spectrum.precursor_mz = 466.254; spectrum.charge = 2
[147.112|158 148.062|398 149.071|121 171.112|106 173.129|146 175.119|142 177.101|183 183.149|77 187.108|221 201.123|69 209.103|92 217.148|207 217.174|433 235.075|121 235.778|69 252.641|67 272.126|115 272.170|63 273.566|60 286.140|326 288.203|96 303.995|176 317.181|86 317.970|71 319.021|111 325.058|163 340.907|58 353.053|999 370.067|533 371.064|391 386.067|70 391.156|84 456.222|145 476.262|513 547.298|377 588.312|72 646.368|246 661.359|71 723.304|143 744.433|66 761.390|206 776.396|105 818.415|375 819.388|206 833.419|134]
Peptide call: LGDVAPGFR 99%
Calculated mass: 930.4923 Da | Explained intensity: 28% | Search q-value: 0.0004 | Measured neutral mass: 930.493 Da | Order not fixed by the main ion series: P6-F8
Interpreted peaks:
175.119 → y1 +R
476.262 → y4 +PGF
547.298 → y5 +A
646.368 → y6 +V
761.390 → y7 +D
818.415 → y8 +G
171.112 → b2 +LG
286.140 → b3 +D
272.126 → GDV internal

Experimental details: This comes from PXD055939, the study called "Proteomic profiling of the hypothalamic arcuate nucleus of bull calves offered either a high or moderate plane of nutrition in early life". Material from Bos taurus was analysed. The study asks how a high versus moderate plane of nutrition from 2 to 12 weeks of age affects the proteome of the hypothalamic arcuate nucleus in dairy bull calves, in the context of earlier reproductive development. Arcuate nucleus tissue was collected at 12 weeks of age from calves in both diet groups and analysed by label-free proteomics, alongside miRNA and mRNA sequencing. The sample: material: hypothalamic arcuate nucleus. The protease here was trypsin. Run on Q Exactive HF, fragmented with HCD.